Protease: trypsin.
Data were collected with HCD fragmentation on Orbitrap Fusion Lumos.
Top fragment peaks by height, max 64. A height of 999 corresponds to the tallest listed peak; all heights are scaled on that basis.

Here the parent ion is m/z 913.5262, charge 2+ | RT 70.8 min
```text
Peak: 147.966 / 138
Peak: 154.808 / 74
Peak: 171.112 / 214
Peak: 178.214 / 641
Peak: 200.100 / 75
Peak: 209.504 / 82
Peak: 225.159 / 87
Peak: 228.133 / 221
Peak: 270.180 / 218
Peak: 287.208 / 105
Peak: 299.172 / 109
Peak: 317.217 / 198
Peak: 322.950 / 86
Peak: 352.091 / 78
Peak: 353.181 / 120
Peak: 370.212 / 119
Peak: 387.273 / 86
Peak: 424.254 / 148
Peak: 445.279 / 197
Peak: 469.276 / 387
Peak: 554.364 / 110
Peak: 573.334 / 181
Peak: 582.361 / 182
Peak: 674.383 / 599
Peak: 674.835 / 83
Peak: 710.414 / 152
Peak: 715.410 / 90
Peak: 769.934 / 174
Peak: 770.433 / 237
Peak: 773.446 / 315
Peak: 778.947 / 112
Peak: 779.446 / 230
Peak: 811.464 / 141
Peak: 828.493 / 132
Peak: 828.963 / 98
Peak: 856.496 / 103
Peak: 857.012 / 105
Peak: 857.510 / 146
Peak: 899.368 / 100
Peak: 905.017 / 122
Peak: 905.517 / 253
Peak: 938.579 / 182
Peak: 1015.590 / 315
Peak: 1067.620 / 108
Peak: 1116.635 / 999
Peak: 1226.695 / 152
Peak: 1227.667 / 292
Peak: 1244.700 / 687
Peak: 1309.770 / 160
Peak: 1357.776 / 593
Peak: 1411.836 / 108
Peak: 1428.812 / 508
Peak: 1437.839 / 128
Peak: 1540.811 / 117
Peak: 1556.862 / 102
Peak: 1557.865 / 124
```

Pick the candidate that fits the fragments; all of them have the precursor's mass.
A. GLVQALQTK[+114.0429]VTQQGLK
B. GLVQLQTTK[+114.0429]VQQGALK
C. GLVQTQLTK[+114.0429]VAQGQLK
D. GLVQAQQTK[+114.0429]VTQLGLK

A
Number of matched b and y ions: 18 for A, 5 for B, 7 for C and 8 for D.

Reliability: confident, 99%
Identified fragments:
| m/z | ion |
|---|---|
| 171.112 | b2 |
| 200.100 | internal QA |
| 228.133 | internal VQ |
| 270.180 | b3 |
| 299.172 | internal VQA |
| 317.217 | y3 |
| 445.279 | y4 |
| 469.276 | b5 |
| 554.364 | a6 |
| 573.334 | y5 |
| 582.361 | b6 |
| 674.383 | y6 |
| 710.414 | b7 |
| 769.934 | y13-H2O²⁺ |
| 770.433 | y13-NH3²⁺ |
| 773.446 | y7 |
| 778.947 | y13²⁺ |
| 811.464 | b8 |
| 905.017 | parent-NH3²⁺ |
| 905.517 | parent-NH3²⁺+i |
| 1015.590 | y8 |
| 1116.635 | y9 |
| 1226.695 | y10-H2O |
| 1227.667 | y10-NH3 |
| 1244.700 | y10 |
| 1357.776 | y11 |
| 1428.812 | y12 |
| 1556.862 | y13 |
| 1557.865 | y13+i |